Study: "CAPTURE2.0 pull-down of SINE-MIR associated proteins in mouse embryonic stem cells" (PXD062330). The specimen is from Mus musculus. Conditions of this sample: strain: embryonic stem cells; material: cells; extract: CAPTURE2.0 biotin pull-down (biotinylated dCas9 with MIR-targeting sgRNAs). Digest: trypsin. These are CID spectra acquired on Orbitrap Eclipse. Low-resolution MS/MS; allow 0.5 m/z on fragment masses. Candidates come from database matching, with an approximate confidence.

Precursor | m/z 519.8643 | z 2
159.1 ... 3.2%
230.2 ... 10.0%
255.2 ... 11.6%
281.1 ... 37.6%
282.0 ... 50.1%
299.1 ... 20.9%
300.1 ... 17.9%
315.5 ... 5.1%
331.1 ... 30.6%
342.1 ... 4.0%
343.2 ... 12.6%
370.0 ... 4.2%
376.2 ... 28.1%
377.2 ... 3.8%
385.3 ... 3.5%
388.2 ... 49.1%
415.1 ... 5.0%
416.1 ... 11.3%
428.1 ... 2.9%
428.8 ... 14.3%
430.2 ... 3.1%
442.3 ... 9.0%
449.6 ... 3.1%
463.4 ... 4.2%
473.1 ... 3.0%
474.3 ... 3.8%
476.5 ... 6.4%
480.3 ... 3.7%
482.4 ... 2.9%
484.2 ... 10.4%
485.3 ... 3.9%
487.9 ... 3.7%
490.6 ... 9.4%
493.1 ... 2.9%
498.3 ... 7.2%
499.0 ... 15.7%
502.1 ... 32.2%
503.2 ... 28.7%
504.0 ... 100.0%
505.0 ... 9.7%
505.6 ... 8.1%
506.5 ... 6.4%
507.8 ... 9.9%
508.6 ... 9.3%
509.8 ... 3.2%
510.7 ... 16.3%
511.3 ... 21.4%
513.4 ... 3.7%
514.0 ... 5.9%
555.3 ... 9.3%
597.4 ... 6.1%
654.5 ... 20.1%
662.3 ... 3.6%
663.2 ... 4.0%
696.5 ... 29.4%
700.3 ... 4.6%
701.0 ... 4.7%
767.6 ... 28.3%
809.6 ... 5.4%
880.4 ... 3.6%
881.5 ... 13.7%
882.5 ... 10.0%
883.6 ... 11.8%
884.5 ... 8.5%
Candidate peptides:
- [TMT6plex]-IVLVLPR (0.45)
- [TMT6plex]-LVLVLPR (0.45)
Annotation (top candidate):
y3 +LPR	385.3
y4 +V	484.2
y5 +L	597.4
y6 +V	696.5
b1 +[TMT6plex]-I	343.2
b2 +V	442.3
b3 +L	555.3
b4 +V	654.5
b5 +L	767.6
y2-NH3	255.2
precursor-H2O++	510.7
y4 iso1	485.3